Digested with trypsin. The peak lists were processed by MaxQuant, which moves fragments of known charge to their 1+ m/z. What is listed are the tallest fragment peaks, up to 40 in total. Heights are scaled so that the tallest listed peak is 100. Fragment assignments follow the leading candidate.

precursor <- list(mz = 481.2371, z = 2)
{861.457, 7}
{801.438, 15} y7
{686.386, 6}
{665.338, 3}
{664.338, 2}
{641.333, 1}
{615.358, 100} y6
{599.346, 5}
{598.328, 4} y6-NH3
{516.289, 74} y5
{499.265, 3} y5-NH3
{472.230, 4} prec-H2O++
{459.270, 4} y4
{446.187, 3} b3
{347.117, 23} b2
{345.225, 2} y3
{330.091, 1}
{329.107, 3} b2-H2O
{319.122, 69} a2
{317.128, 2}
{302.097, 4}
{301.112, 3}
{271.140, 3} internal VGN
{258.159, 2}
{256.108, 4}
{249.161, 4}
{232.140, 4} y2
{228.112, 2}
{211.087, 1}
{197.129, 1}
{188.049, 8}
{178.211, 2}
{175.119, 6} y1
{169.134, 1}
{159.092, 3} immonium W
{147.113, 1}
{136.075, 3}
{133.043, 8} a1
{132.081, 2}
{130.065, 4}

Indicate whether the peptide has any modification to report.
Yes. To be listed: carbamidomethylation on C1.

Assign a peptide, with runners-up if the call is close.
C[Carbamidomethyl]WVGNLGR
Chance of being right: 99%
Competing matches: -

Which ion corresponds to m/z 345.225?
m/z 345.225: y3, the last 3 residues (LGR), charge 1+.